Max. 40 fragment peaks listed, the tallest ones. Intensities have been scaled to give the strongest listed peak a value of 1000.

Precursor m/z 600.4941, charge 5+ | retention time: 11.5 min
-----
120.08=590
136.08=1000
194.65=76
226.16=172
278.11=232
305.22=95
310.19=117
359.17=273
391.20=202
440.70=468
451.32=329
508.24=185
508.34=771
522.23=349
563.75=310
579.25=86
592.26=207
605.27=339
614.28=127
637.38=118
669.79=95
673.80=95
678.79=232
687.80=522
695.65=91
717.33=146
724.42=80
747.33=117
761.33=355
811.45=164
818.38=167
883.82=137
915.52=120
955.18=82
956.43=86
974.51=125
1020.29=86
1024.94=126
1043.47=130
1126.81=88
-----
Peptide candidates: {"(+304.21)-C(+57.02)HDYYTTEFLYNLYSSEGK(+304.21)": "99%"}
Precursor error: -0.4 ppm
Bonds covered: 12 of 18
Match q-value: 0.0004
From protein: ATP-dependent 6-phosphofructokinase, liver type (PFKL, P17858)
Taxon: Homo sapiens
Observed mass: 2997.434 Da
Order not fixed by the main ion series: C1-D3, T6-E8, L10-N12
Peak identities:
ion	m/z
imm(F)	120.08
imm(Y)	136.08
y(1)++	226.16
internal-YN	278.11
y(3)-H2O++	310.19
b(3)++	359.17
internal-LYN	391.20
b(4)++	440.70
y(1)+	451.32
y(2)+	508.34
b(5)++	522.23
b(6)-H2O++	563.75
b(7)-H2O++	614.28
y(3)+	637.38
b(8)-H2O++	678.79
b(8)++	687.80
b(3)+	717.33
y(4)+	724.42
b(9)++	761.33
y(5)+	811.45
b(12)++	956.43
y(6)+	974.51
b(5)+	1043.47

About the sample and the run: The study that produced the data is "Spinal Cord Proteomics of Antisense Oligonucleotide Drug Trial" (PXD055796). Organism of origin: Homo sapiens. Experimental condition: run type: fraction series; material: spinal cord tissue; extract: high-pH reversed-phase peptide fraction; fraction: 86. Peptides were produced with trypsin as the protease. The mass spectrometer used was Orbitrap Astral, with HCD as the fragmentation method.